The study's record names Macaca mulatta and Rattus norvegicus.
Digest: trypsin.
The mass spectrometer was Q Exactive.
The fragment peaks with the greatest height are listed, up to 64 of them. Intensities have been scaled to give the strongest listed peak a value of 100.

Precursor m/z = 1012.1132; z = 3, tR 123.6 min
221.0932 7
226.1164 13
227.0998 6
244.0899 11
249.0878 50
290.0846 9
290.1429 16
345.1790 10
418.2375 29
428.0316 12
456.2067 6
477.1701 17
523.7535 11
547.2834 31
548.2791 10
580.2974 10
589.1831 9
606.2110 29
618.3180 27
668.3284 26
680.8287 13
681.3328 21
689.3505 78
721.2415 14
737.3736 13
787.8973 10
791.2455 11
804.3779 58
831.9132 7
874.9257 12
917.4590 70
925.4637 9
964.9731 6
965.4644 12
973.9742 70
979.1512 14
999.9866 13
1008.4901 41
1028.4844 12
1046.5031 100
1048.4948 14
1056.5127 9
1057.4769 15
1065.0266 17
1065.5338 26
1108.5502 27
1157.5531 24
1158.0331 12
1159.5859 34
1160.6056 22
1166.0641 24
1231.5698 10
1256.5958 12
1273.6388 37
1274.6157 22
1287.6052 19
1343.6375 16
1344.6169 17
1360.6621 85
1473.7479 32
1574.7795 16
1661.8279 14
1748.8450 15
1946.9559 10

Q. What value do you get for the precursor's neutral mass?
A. 3033.318 Da, where the mass equals 3 times (m/z − 1.00728).

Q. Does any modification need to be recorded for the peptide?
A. Yes: oxidation on M1 and phosphorylation on S9.

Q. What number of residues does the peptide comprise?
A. 27 residues in total.

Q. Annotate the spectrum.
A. a2 (221.0932) | internal NE (244.0899) | b2 (249.0878) | y2 (290.1429) | y6^2 (345.1790) | y3 (418.2375) | b4 (477.1701) | y9^2 (523.7535) | y4 (547.2834) | y10^2 (580.2974) | b5-NH3 (589.1831) | b5 (606.2110) | y5 (618.3180) | y12^2 (680.8287) | y12^2 isotope (681.3328) | y6 (689.3505) | b6 (721.2415) | y13^2 (737.3736) | y14^2 (787.8973) | b7-NH3 (791.2455) | y7 (804.3779) | y16^2 (874.9257) | y8 (917.4590) | y17^2 (925.4637) | y18-H2O^2 (964.9731) | y18-NH3^2 (965.4644) | y18^2 (973.9742) | y19-H3PO4^2 (1008.4901) | y9-H2O (1028.4844) | y9 (1046.5031) | y19^2 (1057.4769) | y20-H3PO4^2 (1065.0266) | y20-H3PO4^2 isotope (1065.5338) | y21-H3PO4^2 (1108.5502) | y21^2 (1157.5531) | y10 (1159.5859) | y22-H3PO4^2 (1166.0641) | y11-NH3 (1256.5958) | y11 (1273.6388) | y24-H3PO4^2 (1287.6052) | y12-NH3 (1343.6375) | y25-H3PO4^2 (1344.6169) | y12 (1360.6621) | y13 (1473.7479) | y14 (1574.7795) | y15 (1661.8279) | y16 (1748.8450) | y18 (1946.9559)

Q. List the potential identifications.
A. M[Oxidation]TNNEDSLS[Phospho]PTSSTLSNLELDAAEKDR
Conf.: 0.99

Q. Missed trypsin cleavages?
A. Number missed: 1, directly after K25.

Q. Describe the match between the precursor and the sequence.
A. The expected m/z is 1012.1113, making the error +1.8 ppm.

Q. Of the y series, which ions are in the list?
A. y2, y3, y4, y5, y6, y7, y8, y9, y10, y11, y12, y13, y14, y15, y16, y17, y18, y19 and y21.